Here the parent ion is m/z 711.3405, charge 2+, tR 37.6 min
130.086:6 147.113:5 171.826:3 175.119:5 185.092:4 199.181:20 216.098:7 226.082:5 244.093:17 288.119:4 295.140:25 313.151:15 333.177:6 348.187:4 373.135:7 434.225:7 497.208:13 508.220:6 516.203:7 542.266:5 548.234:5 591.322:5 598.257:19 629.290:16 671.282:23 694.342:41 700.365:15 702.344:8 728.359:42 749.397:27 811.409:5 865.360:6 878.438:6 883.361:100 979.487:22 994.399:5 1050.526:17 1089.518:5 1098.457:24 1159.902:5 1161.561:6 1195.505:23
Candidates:
1. ILPSQPDYC[Carbamidomethyl]NSK - 0.99
PTMs: carbamidomethylation on C9; Precursor error: +0.5 ppm; Explained intensity: 50%; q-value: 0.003; Stretches of unproven order: S4-Q5, P6-D7, N10-S11
Marked peaks:
| m/z | ion |
|---|---|
| 130.086 | y1-NH3 |
| 147.113 | y1 |
| 185.092 | int PS |
| 199.181 | a2 |
| 216.098 | int SQ |
| 295.140 | int PSQ-H2O |
| 313.151 | int PSQ |
| 348.187 | y3 |
| 497.208 | y8-H2O++ |
| 508.220 | y4 |
| 598.257 | y10++ |
| 671.282 | y5 |
| 883.361 | y7 |
| 994.399 | y8-NH3 |
| 1098.457 | y9 |
| 1195.505 | y10 |

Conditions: organism=Mus musculus. Experimental condition: material: soleus muscle fiber sarcoplasm, laser-microdissected; extract: tryptic digest. Proteins were proteolysed with trypsin. Analysis was carried out on Q Exactive.